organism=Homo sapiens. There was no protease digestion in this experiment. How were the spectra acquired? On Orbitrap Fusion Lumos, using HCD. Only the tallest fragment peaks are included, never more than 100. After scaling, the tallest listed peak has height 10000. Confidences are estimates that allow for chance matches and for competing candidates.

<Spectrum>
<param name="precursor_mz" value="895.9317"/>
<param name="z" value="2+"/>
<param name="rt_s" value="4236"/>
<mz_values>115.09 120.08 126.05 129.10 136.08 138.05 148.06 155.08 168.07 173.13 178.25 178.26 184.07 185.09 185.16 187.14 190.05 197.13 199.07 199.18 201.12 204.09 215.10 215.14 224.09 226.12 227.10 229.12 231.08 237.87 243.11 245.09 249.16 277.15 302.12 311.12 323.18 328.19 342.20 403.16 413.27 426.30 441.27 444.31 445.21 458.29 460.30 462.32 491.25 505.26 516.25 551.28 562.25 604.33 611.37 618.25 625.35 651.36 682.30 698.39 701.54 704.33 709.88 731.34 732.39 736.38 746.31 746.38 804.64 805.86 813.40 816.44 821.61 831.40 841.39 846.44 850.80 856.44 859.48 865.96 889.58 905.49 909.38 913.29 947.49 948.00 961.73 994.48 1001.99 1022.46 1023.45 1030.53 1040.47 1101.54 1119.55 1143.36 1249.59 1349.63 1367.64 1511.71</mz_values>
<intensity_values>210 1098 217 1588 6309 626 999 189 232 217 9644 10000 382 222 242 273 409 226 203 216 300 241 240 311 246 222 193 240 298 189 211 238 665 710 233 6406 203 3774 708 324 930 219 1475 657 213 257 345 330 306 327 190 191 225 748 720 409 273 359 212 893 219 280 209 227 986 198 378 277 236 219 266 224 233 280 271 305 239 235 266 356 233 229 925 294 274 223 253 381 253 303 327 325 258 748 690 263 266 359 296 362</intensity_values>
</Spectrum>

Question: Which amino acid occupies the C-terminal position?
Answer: E, that is, glutamate.

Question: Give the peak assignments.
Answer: 148.06 [y1 +E], 311.12 [y2 +Y], 215.10 [b2 +VD], 328.19 [b3 +L], 441.27 [b4 +I], 604.33 [b5 +Y], 732.39 [b6 +Q], 846.44 [b7 +N], 947.49 [b8 +T], 1367.64 [b12], 1030.53 [b9-H2O], 1349.63 [b12-H2O], 413.27 [a4], 342.20 [internal DLI], 445.21 [internal QNTT], 505.26 [internal DLIY], 136.08 [immonium Y]

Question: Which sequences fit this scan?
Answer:
* VDLIYQNTTAM[+15.9949]TIYE, very strong, 99%

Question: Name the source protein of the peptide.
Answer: Receptor-type tyrosine-protein phosphatase eta (PTPRJ, Q12913), residues 1307 to 1321.